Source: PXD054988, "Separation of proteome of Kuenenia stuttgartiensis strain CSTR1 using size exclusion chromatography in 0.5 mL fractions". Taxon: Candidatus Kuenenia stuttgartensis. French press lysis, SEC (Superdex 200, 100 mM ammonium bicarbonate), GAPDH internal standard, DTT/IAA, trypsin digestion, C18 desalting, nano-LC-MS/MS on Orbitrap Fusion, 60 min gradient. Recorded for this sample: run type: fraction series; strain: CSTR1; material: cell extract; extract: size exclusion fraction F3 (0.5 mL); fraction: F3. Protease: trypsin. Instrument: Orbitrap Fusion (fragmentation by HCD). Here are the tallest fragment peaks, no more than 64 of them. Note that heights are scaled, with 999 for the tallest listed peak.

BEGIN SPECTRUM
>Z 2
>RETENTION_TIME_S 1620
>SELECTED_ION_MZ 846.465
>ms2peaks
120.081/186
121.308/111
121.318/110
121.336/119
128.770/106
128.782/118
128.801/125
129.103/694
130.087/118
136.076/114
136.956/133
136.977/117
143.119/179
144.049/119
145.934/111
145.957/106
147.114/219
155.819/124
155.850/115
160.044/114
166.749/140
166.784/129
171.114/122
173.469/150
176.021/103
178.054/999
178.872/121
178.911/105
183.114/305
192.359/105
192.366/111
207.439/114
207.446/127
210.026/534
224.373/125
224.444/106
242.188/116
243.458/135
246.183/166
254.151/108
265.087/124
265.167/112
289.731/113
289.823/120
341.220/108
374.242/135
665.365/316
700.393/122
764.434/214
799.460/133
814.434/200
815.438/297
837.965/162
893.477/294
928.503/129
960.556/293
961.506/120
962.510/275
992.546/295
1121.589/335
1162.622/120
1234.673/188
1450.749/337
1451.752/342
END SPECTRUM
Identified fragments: immonium F = 120.081; y(1)-H2O = 129.103; y(1)-NH3 = 130.087; y(1) = 147.114; b(2) = 242.188; y(2) = 246.183; y(4) = 374.242; y(7) = 665.365; b(6) = 700.393; y(8) = 764.434; b(7) = 799.460; y(9) = 893.477; b(8) = 928.503; y(10) = 992.546; y(11) = 1121.589; y(12) = 1234.673; y(14) = 1450.749; y(14) 13C = 1451.752
Candidate: KLSELEVEVGSFGAVK (0.99)
Monoisotopic mass: 1690.9142 Da; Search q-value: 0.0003; Source protein: Exonuclease SbcC (KsCSTR_07100, Q1PZM2); Position in protein: 91-106; Neutral mass: 1690.915 Da; Order not shown by the fragments: K1-L2, S3-E4, G10-F12, G13-A14